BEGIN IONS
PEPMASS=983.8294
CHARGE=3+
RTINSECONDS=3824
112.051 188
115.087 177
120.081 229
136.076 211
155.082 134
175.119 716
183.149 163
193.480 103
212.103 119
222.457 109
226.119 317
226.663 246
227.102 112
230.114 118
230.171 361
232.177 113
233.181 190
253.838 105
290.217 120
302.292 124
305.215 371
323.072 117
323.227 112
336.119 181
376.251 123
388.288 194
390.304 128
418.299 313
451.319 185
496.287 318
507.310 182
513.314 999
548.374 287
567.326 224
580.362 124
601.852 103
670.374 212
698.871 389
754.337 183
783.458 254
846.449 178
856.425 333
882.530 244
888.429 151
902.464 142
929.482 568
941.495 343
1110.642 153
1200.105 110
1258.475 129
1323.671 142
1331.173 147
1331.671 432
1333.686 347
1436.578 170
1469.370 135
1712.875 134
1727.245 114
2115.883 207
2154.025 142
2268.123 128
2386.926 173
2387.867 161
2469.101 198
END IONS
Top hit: [TMTpro]-TTYLVLDEADRM[Oxidation]LDM[Oxidation]GFEPQIR
Certainty: good, 90%
Mods: a TMTpro tag on the N-terminus, oxidation on M12 and oxidation on M15 | Calculated mass: 2948.4584 Da | Precursor mass error: +2.7 ppm | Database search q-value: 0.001 | Taxon: Homo sapiens | Observed mass: 2948.466 Da
What each peak is:
y_1 175.119
y_4 513.314
y_7 846.449
b_2 507.310
b_3 670.374
b_4 783.458
b_5 882.530
b_7 1110.642
y_4-NH3 496.287
y_8-CH4SO 929.482
b_12-NH3^2 856.425
imm F 120.081
imm Y 136.076
whole tag 305.215

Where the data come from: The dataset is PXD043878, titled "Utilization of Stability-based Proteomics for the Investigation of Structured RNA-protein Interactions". The sample analysed here came from Homo sapiens. The protease used was trypsin. Tandem mass spectra were obtained on Orbitrap Exploris 480 by means of HCD fragmentation.